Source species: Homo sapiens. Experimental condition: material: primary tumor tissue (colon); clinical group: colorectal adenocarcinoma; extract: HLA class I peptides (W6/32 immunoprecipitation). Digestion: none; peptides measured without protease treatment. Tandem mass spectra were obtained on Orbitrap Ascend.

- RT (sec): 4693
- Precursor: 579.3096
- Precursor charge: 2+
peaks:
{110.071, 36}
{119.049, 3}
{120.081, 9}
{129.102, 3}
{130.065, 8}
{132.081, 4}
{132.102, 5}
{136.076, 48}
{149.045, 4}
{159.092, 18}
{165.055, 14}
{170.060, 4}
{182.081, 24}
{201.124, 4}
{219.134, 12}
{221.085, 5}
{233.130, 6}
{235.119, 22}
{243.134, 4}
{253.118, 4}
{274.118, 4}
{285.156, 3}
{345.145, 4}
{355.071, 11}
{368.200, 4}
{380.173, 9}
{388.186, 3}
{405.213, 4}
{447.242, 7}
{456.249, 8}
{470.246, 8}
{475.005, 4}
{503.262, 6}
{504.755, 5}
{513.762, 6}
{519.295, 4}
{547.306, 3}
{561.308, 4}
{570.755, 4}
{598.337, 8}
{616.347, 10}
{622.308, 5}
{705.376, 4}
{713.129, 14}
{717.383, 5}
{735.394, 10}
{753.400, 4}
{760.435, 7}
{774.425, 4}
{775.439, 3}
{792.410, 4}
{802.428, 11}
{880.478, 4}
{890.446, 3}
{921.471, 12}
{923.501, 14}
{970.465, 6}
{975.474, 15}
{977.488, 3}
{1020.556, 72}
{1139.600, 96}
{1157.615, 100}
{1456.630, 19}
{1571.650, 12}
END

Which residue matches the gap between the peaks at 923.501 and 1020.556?
gap=97.055; residue=proline (P); residue mass=97.053

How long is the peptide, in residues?
9 residues long.

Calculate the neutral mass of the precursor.
Neutral mass: 1156.605 Da; formula: (m/z − 1.00728) × 2.

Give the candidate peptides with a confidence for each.
HPYNKLWSL (prob. 99%)

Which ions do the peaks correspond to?
110.071 = imm(H), 132.102 = y1, 136.076 = imm(Y), 159.092 = imm(W), 201.124 = y2-H2O, 219.134 = y2, 235.119 = b2, 368.200 = b6-H2O²⁺, 380.173 = b3-H2O, 405.213 = y3, 470.246 = b7²⁺, 503.262 = internal-PYNK, 504.755 = b8-H2O²⁺, 513.762 = b8²⁺, 519.295 = internal-YNKL, 616.347 = internal-PYNKL, 622.308 = b5-H2O, 735.394 = b6-H2O, 753.400 = b6, 760.435 = y6, 802.428 = internal-PYNKLW, 921.471 = b7-H2O, 923.501 = y7, 1020.556 = y8, 1157.615 = prec

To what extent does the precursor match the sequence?
Using the theoretical m/z of 579.3087, one obtains an error of +1.5 ppm.

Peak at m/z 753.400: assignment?
The signal at m/z 753.400 is annotated b6: the first 6 residues (HPYNKL), charge 1+.

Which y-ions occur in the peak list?
y1, y2, y3, y6, y7 and y8.